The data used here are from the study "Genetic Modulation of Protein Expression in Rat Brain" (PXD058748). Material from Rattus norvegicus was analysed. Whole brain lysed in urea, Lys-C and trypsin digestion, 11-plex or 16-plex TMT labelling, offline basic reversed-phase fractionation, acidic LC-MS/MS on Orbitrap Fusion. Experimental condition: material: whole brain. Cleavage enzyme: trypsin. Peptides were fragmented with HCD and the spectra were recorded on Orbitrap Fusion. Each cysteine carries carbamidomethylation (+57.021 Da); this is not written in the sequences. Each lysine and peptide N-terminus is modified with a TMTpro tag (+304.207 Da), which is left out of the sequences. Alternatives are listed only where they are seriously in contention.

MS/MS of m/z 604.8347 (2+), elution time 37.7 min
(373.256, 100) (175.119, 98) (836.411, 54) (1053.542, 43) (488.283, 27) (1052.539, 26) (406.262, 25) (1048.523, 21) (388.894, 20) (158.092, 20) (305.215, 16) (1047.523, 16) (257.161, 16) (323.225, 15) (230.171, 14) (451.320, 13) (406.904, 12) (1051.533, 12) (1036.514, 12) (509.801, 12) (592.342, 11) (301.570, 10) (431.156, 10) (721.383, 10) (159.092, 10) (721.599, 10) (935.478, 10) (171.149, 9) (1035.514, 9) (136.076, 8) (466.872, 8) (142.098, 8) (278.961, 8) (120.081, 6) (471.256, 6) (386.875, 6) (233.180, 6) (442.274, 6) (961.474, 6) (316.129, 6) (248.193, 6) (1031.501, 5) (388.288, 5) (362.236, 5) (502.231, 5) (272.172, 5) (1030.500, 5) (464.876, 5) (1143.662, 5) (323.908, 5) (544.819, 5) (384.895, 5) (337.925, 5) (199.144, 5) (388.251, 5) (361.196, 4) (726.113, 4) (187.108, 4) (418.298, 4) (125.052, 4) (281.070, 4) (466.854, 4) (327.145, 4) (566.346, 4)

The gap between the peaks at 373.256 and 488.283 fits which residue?
The interval measures 115.027 and matches aspartate (D), residue mass 115.027.

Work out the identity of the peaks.
175.12 [y1] | 373.26 [y3] | 488.28 [y4] | 406.26 [b1] | 592.34 [b2] | 721.38 [b3] | 836.41 [b4] | 935.48 [b5] | 158.09 [y1-NH3] | 257.16 [y2-NH3] | 471.26 [y4-NH3] | 171.15 [internal VV-CO] | 199.14 [internal VV] | 316.13 [internal WE] | 431.16 [internal WED] | 159.09 [W immonium] | 305.22 [cleaved tag]

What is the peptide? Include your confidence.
{"TWEDVVR": "98%"}

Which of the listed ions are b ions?
b1, b2, b3, b4 and b5.

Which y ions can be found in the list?
y1, y3 and y4.